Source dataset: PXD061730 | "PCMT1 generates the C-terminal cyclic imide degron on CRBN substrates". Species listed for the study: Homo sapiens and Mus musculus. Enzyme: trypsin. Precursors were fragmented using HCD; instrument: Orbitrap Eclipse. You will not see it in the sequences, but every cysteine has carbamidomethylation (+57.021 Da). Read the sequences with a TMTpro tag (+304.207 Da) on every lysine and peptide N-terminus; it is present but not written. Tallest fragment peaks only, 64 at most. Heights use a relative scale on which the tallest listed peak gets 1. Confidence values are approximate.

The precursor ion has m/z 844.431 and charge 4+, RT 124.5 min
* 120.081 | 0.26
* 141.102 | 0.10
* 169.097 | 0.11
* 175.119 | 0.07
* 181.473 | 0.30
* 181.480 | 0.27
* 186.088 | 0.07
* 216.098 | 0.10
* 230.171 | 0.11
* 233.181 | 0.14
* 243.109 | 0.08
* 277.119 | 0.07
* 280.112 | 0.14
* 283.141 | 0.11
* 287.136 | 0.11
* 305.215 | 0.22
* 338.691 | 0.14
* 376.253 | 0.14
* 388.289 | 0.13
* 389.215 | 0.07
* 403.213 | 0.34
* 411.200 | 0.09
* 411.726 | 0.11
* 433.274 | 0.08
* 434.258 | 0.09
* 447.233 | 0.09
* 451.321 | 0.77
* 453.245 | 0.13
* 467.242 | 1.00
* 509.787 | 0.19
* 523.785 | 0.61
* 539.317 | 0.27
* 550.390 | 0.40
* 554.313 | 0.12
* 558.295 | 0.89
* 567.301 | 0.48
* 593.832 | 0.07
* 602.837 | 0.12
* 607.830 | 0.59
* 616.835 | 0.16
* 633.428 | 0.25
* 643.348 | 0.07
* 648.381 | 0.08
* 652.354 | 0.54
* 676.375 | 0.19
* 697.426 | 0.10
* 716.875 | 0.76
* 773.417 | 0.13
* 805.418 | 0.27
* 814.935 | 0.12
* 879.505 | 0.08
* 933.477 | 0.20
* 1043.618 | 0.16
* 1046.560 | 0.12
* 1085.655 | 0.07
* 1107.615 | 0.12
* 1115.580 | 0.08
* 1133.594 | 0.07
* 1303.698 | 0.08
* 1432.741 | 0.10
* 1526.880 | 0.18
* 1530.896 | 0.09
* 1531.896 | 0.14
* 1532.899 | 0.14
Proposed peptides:
1) AYHEQLSVAEITNACFEPANQM[Oxidation]VK (very strong)
Mods: oxidation on M22; Elemental formula: C135[13C]14H234N34[15N]4O46S2; Theoretical neutral mass: 3373.6932 Da; Intensity explained: 79%; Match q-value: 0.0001; Stretches of unproven order: T12-E17, P18-Q21
Peak labels: 467.242 b5^2, 558.295 b7-H2O^2, 451.321 y1, 716.875 b10^2, 523.785 b6^2, 607.830 b8-H2O^2, 652.354 b9^2, 567.301 b7^2, 550.390 y2, 403.213 b4^2, 805.418 b4, 539.317 b2, 120.081 imm(F), 633.428 y3-CH4SO, 305.215 cleaved tag, 933.477 b5, 676.375 b3, 616.835 b8^2, 1043.618 y7-CH4SO, 338.691 b3^2, 376.253 b1, 773.417 b11^2, 1107.615 y7, 814.935 b12-H2O^2, 1046.560 b6, 554.313 y7^2, 287.136 internal TNA, 169.097 internal PA, 283.141 internal PAN, 697.426 y3, 1432.741 b10, 141.102 internal PA-CO, 216.098 internal TN, 411.200 internal PANQ, 648.381 a3, 1115.580 b7-H2O, 243.109 internal NQ, 1303.698 b9, 1133.594 b7, 186.088 internal NA, 277.119 internal FE, 643.348 b9-H2O^2